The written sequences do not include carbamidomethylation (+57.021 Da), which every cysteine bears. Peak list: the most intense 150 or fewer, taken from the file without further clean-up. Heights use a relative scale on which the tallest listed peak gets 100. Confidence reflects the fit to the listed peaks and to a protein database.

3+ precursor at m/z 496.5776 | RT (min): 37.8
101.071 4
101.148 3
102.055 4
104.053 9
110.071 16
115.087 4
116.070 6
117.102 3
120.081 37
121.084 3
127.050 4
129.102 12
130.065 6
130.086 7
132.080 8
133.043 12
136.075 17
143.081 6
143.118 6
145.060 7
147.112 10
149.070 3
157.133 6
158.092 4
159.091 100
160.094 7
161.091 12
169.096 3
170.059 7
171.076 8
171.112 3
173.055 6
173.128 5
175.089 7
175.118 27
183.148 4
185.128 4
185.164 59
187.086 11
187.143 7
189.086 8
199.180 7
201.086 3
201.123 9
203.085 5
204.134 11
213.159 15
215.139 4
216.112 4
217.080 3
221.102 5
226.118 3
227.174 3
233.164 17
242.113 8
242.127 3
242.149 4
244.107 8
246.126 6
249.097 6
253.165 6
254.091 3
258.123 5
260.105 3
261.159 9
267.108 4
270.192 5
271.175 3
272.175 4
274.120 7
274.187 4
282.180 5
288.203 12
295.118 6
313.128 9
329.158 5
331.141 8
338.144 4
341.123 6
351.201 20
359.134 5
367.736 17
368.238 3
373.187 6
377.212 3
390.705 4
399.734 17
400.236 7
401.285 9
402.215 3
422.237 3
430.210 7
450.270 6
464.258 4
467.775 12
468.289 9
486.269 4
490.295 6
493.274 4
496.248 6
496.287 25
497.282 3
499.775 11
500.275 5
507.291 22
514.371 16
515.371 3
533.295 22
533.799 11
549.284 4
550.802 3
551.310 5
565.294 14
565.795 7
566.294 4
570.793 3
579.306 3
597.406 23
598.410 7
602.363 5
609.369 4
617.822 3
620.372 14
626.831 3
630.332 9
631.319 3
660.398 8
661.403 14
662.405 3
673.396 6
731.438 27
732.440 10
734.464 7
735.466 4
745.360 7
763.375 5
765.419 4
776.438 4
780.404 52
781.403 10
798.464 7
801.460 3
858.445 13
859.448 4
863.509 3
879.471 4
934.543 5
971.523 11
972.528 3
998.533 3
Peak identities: y1 = 175.118 | y2 = 288.203 | y3 = 401.285 | y4 = 514.371 | y5 = 661.403 | y6 = 798.464 | y6++ = 399.734 | y7++ = 464.258 | y8 = 998.533 | y8++ = 499.775 | y9++ = 565.294 | b2 = 173.055 | b3 = 359.134 | y1-NH3 = 158.092 | y2-H2O = 270.192 | y2-NH3 = 271.175 | y5-CH4SO = 597.406 | y6-CH4SO = 734.464 | y6-CH4SO++ = 367.736 | y7-CH4SO = 863.509 | y8-CH4SO = 934.543 | y8-CH4SO++ = 467.775 | y9-CH4SO++ = 533.295 | b3-H2O = 341.123 | a2 = 145.060 | a3 = 331.141 | int. AEH = 338.144 | Imm-E = 102.055 | Imm-M = 104.053 | Imm-H = 110.071 | Imm-W = 159.091 | Imm-W isotope = 160.094 | y6-CH4SO++ isotope = 368.238 | y6++ isotope = 400.236 | y8++ isotope = 500.275 | y4 isotope = 515.371 | y9-CH4SO++ isotope = 533.799 | y9++ isotope = 565.795 | y9++ 2nd isotope = 566.294 | y5-CH4SO isotope = 598.410 | y5 isotope = 662.405 | y6-CH4SO isotope = 735.466
Best candidate: DGWMAEHM[+15.9949]LILR, very high, 99%
Calculated mass: 1486.7061 Da | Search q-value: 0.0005 | Observed mass: 1486.711 Da | Residues whose order the peaks leave open: D1-G2

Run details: Sample conditions: organism: Homo sapiens; material: ancient dental calculus; protein fraction: insoluble (GuHCl). Peptides were generated by digestion with trypsin.